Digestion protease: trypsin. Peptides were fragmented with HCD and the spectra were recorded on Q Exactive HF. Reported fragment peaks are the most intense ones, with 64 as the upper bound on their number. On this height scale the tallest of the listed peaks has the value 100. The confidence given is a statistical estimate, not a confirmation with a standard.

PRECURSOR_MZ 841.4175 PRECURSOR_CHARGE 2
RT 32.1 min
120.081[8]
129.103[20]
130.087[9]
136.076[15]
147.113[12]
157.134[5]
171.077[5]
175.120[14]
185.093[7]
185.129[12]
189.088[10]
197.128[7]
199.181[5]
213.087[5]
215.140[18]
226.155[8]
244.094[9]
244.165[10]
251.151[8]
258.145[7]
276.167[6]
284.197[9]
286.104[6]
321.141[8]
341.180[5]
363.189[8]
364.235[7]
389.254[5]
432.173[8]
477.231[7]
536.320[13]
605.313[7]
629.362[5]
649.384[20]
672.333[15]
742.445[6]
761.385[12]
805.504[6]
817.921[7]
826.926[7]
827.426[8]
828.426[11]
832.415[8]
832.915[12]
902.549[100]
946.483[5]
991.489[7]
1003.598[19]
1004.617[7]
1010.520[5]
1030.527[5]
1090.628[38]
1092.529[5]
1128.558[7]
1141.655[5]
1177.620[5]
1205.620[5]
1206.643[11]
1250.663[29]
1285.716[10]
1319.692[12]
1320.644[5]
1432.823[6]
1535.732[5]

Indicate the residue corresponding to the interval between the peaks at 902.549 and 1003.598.
The observed gap, 101.049, agrees with the residue mass of threonine (T), 101.048.

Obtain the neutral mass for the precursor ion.
1680.820 Da; that is (m/z − 1.00728) times 2.

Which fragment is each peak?
immonium F 120.081; b2-H2O 171.077; y1 175.120; b2 189.088; internal LT-H2O 197.128; internal LT 215.140; internal DQ 244.094; y2 276.167; b3-H2O 286.104; y3 389.254; b4 432.173; y4 536.320; y7 805.504; parent-H2O^2 832.415; parent-NH3^2 832.915; y8 902.549; y9 1003.598; y10 1090.628; y11 1250.663

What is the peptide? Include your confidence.
#1 TSDQC(+57.02)STPGVIFLTR, 99%

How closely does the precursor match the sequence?
The error is +3.8 ppm, given a calculated m/z of 841.4143.

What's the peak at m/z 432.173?
m/z 432.173 is b4: the first 4 residues (TSDQ), charge 1+.